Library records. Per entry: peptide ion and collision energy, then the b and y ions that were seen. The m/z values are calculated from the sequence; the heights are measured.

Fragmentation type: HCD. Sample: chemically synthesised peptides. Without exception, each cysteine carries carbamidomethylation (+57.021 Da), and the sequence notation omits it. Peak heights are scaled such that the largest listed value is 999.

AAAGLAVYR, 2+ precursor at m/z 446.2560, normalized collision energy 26
136.074 130 imm. Y
143.081 450 b2
175.119 200 y1
214.119 160 b3
271.140 140 b4
311.190 70 y5²⁺
338.182 140 y2
375.219 80 y7²⁺
384.224 120 b5
437.251 370 y3
455.261 40 b6
508.288 999 y4
621.372 270 y5
678.393 779 y6
749.430 869 y7
820.468 60 y8

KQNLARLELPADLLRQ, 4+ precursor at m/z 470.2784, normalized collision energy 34
147.076 120 y1
257.161 20 b2
265.176 40 y4²⁺
303.178 180 y2
356.217 30 b6²⁺
406.735 50 y7²⁺
412.759 30 b7²⁺
416.262 559 y3
463.277 60 y8²⁺
477.280 529 b8²⁺
529.346 280 y4
533.822 999 b9²⁺
582.348 80 b10²⁺
584.340 10 y10²⁺
617.867 80 b11²⁺
644.373 430 y5
675.380 240 b12²⁺
715.410 160 y6
811.473 20 y14²⁺
812.462 20 y7
953.553 70 b8
1066.637 30 b9

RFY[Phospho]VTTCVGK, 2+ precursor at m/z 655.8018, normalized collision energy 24
147.113 330 y1
204.134 999 y2
303.203 350 y3
304.177 30 b2
463.233 230 y4
564.281 150 y5
646.275 839 b4
665.329 120 y6
747.323 150 b5
848.370 170 b6
1008.401 410 b7
1107.469 879 b8
1154.495 100 y9
1164.491 440 b9

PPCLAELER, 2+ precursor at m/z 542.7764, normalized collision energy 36
175.119 320 y1
195.113 70 b2
304.162 40 y2
355.143 90 b3
417.246 180 y3
445.724 50 y7²⁺
468.228 30 b4
494.250 759 y8²⁺
539.265 40 b5
546.288 190 y4
617.325 639 y5
668.307 90 b6
730.409 799 y6
781.391 50 b7
890.440 999 y7
910.434 30 b8
987.493 939 y8

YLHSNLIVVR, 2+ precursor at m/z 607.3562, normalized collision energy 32
175.119 110 y1
274.187 40 y2
277.155 30 b2
373.256 50 y3
414.214 200 b3
469.283 999 y8²⁺
486.340 70 y4
501.246 20 b4
525.825 90 y9²⁺
599.424 40 y5
713.467 200 y6
728.373 20 b6
800.499 629 y7
841.457 20 b7
937.558 290 y8
940.525 10 b8

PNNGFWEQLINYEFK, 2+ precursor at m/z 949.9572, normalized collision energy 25
147.113 111 y1
212.103 389 b2
294.181 555 y2
326.146 333 b3
383.167 166 b4
423.224 278 y3
530.236 444 b5
586.287 333 y4
700.330 943 y5
716.315 278 b6
813.414 500 y6
844.409 111 y13²⁺
845.358 222 b7
901.431 111 y14²⁺
926.498 444 y7
973.416 166 b8
1054.557 500 y8
1086.500 222 b9
1183.599 721 y9
1199.584 333 b10
1313.627 111 b11
1369.679 999 y10
1476.691 111 b12
1516.747 222 y11
1573.769 222 y12
1605.733 166 b13
1687.812 278 y13

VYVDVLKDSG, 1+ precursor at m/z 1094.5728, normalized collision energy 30
263.139 460 b2
362.207 90 b3
406.193 529 y4
477.234 999 b4
519.277 390 y5
576.303 410 b5
618.346 120 y6
689.387 140 b6
733.373 100 y7
832.441 80 y8
932.509 330 b8
1019.541 100 b9